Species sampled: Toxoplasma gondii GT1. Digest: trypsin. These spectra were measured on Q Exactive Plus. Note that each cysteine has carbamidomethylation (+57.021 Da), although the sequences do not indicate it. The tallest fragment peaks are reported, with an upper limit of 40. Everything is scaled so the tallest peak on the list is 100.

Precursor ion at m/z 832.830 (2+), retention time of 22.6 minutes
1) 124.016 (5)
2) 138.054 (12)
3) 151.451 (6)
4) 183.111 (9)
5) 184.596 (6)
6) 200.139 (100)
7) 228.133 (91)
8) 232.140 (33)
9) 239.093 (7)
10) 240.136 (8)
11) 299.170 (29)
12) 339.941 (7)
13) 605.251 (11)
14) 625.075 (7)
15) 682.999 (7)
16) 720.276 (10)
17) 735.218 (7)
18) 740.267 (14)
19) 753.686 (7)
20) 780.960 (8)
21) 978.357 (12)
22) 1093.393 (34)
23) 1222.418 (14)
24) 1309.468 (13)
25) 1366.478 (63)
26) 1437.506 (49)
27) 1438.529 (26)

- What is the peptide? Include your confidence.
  {"NLAGSEDEEDEEDGR": "99%"}

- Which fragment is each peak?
  a2 (200.139); b2 (228.133); y2 (232.140); b3 (299.170); y5 (605.251); y6 (720.276); y8 (978.357); y9 (1093.393); y10 (1222.418); y11 (1309.468); y12 (1366.478); y13 (1437.506)

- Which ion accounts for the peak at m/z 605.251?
  The peak at m/z 605.251 belongs to y5, i.e. the last 5 residues (EEDGR), charge 1+.

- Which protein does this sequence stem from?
  Proteasome 26S regulatory subunit (TGGT1_313410, S7W860), residues 765 to 779.

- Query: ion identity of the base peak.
  You are looking at a2 at m/z 200.139, which corresponds to the first 2 residues (NL), charge 1+, minus CO.